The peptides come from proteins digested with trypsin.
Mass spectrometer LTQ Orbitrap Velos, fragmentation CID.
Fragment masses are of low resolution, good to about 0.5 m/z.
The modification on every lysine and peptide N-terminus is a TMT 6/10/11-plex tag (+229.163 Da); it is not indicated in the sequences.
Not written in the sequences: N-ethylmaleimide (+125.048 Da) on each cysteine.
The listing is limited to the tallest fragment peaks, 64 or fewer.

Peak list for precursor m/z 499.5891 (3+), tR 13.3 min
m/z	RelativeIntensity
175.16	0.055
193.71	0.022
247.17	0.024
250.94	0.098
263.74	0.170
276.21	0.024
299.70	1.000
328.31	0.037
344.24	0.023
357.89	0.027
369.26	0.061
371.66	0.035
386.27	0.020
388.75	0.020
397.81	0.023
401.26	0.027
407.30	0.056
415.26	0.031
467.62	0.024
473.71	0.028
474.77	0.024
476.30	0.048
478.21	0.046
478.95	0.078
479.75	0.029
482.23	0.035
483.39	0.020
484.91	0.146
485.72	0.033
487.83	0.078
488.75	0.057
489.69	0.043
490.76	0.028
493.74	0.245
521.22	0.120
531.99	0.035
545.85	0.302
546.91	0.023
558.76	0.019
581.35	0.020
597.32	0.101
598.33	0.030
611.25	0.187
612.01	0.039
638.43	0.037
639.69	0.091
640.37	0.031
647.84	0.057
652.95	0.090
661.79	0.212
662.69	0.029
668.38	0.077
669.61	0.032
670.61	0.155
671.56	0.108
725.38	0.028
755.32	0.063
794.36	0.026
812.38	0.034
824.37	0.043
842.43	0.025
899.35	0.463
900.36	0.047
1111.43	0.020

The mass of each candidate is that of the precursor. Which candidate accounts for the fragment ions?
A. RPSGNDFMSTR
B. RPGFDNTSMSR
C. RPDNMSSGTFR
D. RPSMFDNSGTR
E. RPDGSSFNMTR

Final answer: E, RPDGSSFNMTR.

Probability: 0.99
Annotated peaks:
- 175.16: y1
- 276.21: y2
- 407.30: y3
- 521.22: y4
- 668.38: y5
- 755.32: y6
- 842.43: y7
- 899.35: y8
- 1111.43: y10
- 386.27: b1
- 193.71: b1++
- 299.70: b3++
- 371.66: b5++
- 415.26: b6++
- 545.85: b8++
- 611.25: b9++
- 661.79: b10++
- 824.37: y7-H2O
- 581.35: b3-NH3
- 638.43: b4-NH3
- 725.38: b5-NH3
- 812.38: b6-NH3
- 652.95: b10-H2O++
- 493.74: prec-H2O+++
- 900.36: y8 13C